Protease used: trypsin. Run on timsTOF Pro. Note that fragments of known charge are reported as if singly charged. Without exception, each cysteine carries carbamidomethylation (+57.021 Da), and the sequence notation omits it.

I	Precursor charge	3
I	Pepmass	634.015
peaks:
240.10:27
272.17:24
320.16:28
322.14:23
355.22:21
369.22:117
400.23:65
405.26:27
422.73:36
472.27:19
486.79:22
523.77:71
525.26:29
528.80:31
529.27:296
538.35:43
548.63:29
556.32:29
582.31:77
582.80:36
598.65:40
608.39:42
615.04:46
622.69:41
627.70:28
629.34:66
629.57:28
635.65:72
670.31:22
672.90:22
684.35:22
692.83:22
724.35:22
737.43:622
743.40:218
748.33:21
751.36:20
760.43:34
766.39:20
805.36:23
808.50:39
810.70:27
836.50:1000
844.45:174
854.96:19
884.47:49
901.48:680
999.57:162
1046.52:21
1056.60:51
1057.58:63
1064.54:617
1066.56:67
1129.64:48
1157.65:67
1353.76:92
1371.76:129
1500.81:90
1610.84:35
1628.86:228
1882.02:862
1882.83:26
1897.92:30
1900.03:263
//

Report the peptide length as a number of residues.
16 residues.

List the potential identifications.
LRPVAAEVYGTK(hib)EQPR
Probability correct: 90%

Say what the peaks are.
y2 272.17
y3 400.23
y4 529.27
y5 743.40
y6 844.45
y6++ 422.73
y7 901.48
y8 1064.54
y9++ 582.31
b6 608.39
b7 737.43
b7++ 369.22
b8 836.50
b9 999.57
b10 1056.60
b10++ 528.80
b11 1157.65
b12 1371.76
b13 1500.81
b14 1628.86
y8-H2O 1046.52
y8-H2O++ 523.77
b12-H2O 1353.76
b14-H2O 1610.84
b15-NH3++ 854.96
a8 808.50
a11 1129.64
parent 1900.03
int YGT 322.14

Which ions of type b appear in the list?
b6, b7, b8, b9, b10, b11, b12, b13 and b14.